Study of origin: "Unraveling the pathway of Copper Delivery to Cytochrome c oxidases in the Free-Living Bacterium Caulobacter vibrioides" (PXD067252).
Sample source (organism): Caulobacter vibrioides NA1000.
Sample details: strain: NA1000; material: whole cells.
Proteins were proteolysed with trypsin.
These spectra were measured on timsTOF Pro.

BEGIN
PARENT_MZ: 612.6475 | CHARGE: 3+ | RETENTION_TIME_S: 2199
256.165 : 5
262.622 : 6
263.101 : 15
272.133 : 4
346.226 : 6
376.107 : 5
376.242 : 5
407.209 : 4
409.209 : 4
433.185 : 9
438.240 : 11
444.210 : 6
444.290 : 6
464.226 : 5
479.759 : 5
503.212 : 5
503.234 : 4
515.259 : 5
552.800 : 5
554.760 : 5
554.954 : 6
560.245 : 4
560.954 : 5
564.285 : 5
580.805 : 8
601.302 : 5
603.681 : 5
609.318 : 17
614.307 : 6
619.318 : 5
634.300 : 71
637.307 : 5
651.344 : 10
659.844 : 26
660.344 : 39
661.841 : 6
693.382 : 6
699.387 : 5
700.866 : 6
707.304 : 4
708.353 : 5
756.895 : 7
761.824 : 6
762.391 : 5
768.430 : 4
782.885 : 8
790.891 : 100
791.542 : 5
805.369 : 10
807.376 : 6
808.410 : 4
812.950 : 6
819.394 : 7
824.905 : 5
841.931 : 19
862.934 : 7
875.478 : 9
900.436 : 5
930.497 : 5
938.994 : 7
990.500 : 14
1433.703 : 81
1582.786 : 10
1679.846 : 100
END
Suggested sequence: GVVFDTGGLDIKPSSGMR
Confidence in the match: 0.80
Runners-up: GVVFDTGGLDIKPSAGM[+15.9949]R 0.20
The fragments do not clearly separate these candidates.
Measured neutral mass: 1834.921 Da
Fragment matches (first sequence):
634.300,y6
762.391,y7
875.478,y8
438.240,y8²⁺
990.500,y9
580.805,y11²⁺
609.318,y12²⁺
659.844,y13²⁺
1433.703,y14
790.891,y15²⁺
1679.846,y16
256.165,b3
619.318,b6
433.185,y4-NH3
708.353,y14-H2O²⁺
601.302,b6-H2O
756.895,b16-H2O²⁺
263.101,int FD
660.344,y13²⁺ 13C